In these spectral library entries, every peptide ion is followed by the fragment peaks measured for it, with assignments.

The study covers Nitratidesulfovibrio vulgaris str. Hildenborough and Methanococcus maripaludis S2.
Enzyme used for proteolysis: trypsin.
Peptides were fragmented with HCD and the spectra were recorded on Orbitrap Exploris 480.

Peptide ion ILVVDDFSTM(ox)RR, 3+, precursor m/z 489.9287
120.0811	26	F immonium
136.0760	40	?
171.1499	9	?
175.1193	15	y1
185.1648	7	?
199.1812	39	a2
203.1186	46	?
227.1760	20	b2
251.1221	63	?
261.0915	6	?
265.1191	33	?
279.1171	21	?
293.1144	31	?
342.1751	7	?
359.2036	30	?
375.2077	13	y6-CH4SO 2+
376.7238	5	?
407.2070	20	y6 2+
408.1588	16	?
432.7200	8	y7-CH4SO 2+
458.2734	31	?
464.7216	11	y7 2+
473.2870	14	?
474.2894	14	?
522.2365	10	y8 2+
539.7694	19	y9-CH4SO 2+
571.3594	42	?
571.7681	25	y9 2+
586.3705	20	?
587.3719	26	?
589.3032	60	y10-CH4SO 2+
621.3028	77	y10 2+
645.8469	24	y11-CH4SO 2+
677.8446	25	y11 2+
682.3937	9	?
685.4385	30	?
686.4405	67	?
700.4012	100	?
815.4849	22	?
831.4425	15	?
Posterior probability: 0.99

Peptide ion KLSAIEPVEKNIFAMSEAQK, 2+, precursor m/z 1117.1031
124.1264	19	?
124.1821	30	?
124.2378	11	?
129.1025	22	y1-H2O
258.1447	12	y2-NH3
275.1717	14	y2
346.2092	30	y3
400.2570	15	b4
401.2032	15	int. SAIE
475.2520	15	y4
485.3450	26	a5
513.3409	51	b5
562.2842	34	y5
614.3884	21	a6
624.3759	13	b6-H2O
642.3835	100	b6
693.3235	24	y6
764.3616	24	y7
796.4063	13	y14 2+
838.5016	18	b8
911.4323	23	y8
967.5488	16	b9
980.0161	14	b18 2+
996.5132	27	y18 2+
1044.0529	22	b19 2+
1045.0339	10	?
1053.0590	18	y19 2+
1095.6533	12	b10
1099.5776	11	?
1108.1108	25	?
1108.5945	61	precursor-NH3 2+
1109.5670	14	?
1138.5542	16	y10
1266.6599	17	y11
1322.7693	11	b12
1395.7000	12	y12
1591.8176	87	y14
1593.7958	20	?
1720.8700	25	y15
1721.8514	23	?
Posterior probability: 0.99

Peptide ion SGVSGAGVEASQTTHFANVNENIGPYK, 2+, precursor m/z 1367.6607
151.9693	10	?
152.0073	10	?
152.0250	23	?
152.0804	9	?
407.2296	33	y3
464.2511	100	y4
498.2324	10	b7-H2O
516.2415	10	b7
577.3347	21	y5
587.3143	11	a8
615.3106	15	b8
691.3778	25	y6
744.3542	14	b9
815.3913	11	b10
820.4189	11	y7
934.4631	26	y8
996.4843	9	?
1033.5363	11	y9
1060.5165	8	y19 2+
1061.0109	13	y19 2+ isotope
1138.5636	16	y21 2+
1139.5396	8	?
1147.5732	21	y10
1202.5858	13	y23 2+
1218.6124	28	y11
1246.1024	14	y24 2+
1246.6042	27	y24 2+ isotope
1296.1312	8	?
1303.7554	14	?
1350.1528	10	?
1350.6558	18	?
1358.6647	30	precursor-H2O 2+
1359.1573	83	precursor-NH3 2+
1365.6982	23	y12
1369.6233	15	b15
1502.7390	17	y13
1516.7145	12	b16
1587.7524	9	b17
1603.7927	10	y14
1704.8453	8	y15
Posterior probability: 0.99